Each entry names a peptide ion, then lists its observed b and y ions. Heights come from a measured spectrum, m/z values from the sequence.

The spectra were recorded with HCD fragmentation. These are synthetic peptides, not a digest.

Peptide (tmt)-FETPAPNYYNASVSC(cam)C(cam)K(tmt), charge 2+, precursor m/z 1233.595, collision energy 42
376.276 [19.0] [y1] 377.239 [54.0] [b1] 506.281 [100.0] [b2] 536.306 [19.0] [y2] 607.329 [41.0] [b3] 696.337 [15.0] [y3] 704.382 [6.0] [b4] 775.419 [18.0] [b5] 783.369 [31.0] [y4] 882.438 [8.0] [y5]
969.469 [10.0] [y6] 986.514 [6.0] [b7] 1040.507 [6.0] [y7] 1149.578 [2.0] [b8] 1154.550 [4.0] [y8] 1317.613 [2.0] [y9]

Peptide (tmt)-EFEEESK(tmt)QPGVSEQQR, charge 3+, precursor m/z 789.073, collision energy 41
175.119 [82.0] [y1] 303.178 [22.0] [y2] 359.213 [95.0] [b1] 431.236 [49.0] [y3] 450.730 [1.0] [y8^2] 506.281 [35.0] [b2] 560.279 [9.0] [y4] 635.324 [49.0] [b3] 647.311 [27.0] [y5] 669.353 [39.0] [b7^2]
693.389 [5.0] [y10^2] 733.382 [43.0] [b8^2] 736.905 [10.0] [y11^2] 746.379 [9.0] [y6] 764.366 [39.0] [b4] 781.909 [3.0] [b9^2] 801.426 [6.0] [y12^2] 803.401 [19.0] [y7] 810.419 [21.0] [b10^2] 859.954 [5.0] [b11^2]
865.947 [4.0] [y13^2] 893.409 [30.0] [b5] 900.453 [100.0] [y8] 903.470 [4.0] [b12^2] 930.468 [3.0] [y14^2] 967.991 [3.0] [b13^2] 980.441 [16.0] [b6] 1004.003 [5.0] [y15^2] 1028.512 [13.0] [y9] 1032.020 [1.0] [b14^2]
1096.050 [6.0] [b15^2] 1337.699 [1.0] [b7] 1385.770 [2.0] [y10] 1465.757 [2.0] [b8] 1472.802 [2.0] [y11]

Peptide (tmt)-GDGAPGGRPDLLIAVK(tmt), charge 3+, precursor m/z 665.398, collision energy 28
287.192 [3.0] [b1] 330.236 [1.0] [y4^2] 376.276 [21.0] [y1] 402.219 [31.0] [b2] 449.241 [38.0] [b8^2] 459.240 [2.0] [b3] 475.344 [13.0] [y2] 530.277 [17.0] [b4] 546.381 [21.0] [y3] 555.281 [100.0] [b10^2]
611.823 [10.0] [b11^2] 668.365 [7.0] [b12^2] 684.351 [2.0] [b6] 724.907 [5.0] [b13^2] 732.959 [8.0] [y12^2] 760.425 [4.0] [b14^2] 772.549 [6.0] [y5] 796.988 [15.0] [y14^2] 809.959 [5.0] [b15^2] 885.633 [22.0] [y6]
1097.713 [8.0] [y8]

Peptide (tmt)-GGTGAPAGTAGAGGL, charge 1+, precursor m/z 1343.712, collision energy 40
132.102 [2.0] [y1] 189.123 [3.0] [y2] 246.145 [4.0] [y3] 287.192 [14.0] [b1] 317.182 [1.0] [y4] 344.213 [17.0] [b2] 374.203 [1.0] [y5] 445.261 [36.0] [b3] 502.282 [100.0] [b4] 573.319 [77.0] [b5]
670.372 [8.0] [b6] 741.409 [11.0] [b7] 771.400 [1.0] [y10] 798.431 [9.0] [b8] 899.478 [5.0] [b9] 970.516 [2.0] [b10] 1027.537 [3.0] [b11]